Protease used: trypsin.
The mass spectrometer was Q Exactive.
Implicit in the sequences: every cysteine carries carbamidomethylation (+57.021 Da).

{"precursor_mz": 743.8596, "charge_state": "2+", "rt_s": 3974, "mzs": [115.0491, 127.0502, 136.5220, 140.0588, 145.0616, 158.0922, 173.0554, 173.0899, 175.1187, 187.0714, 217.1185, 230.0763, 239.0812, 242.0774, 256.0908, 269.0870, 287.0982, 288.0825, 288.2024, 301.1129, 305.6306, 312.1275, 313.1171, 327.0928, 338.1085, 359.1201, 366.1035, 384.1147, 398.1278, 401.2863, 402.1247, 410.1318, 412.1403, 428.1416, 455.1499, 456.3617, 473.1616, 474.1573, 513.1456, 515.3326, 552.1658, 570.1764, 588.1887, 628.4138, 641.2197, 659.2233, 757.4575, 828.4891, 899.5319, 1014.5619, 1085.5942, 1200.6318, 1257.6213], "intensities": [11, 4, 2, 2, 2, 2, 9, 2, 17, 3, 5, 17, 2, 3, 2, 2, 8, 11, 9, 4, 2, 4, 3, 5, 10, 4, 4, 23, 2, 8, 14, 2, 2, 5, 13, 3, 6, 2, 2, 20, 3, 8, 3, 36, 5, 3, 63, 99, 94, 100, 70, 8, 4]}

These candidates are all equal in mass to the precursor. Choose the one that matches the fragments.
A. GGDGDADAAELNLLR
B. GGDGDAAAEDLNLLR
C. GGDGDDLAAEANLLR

A

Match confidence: almost certain, 99%
Matched peaks: b2 at 115.0491; int GD-CO at 145.0616; y1-NH3 at 158.0922; int GD at 173.0554; y1 at 175.1187; int DA at 187.0714; b3 at 230.0763; b4-H2O at 269.0870; b4 at 287.0982; int DGD at 288.0825; y2 at 288.2024; int DGDA at 359.1201; b5-H2O at 384.1147; y3 at 401.2863; b5 at 402.1247; b6-H2O at 455.1499; b6 at 473.1616; y4 at 515.3326; b7-H2O at 570.1764; b7 at 588.1887; y5 at 628.4138; b8-H2O at 641.2197; b8 at 659.2233; y6 at 757.4575; y7 at 828.4891; y8 at 899.5319; y9 at 1014.5619; y10 at 1085.5942; y11 at 1200.6318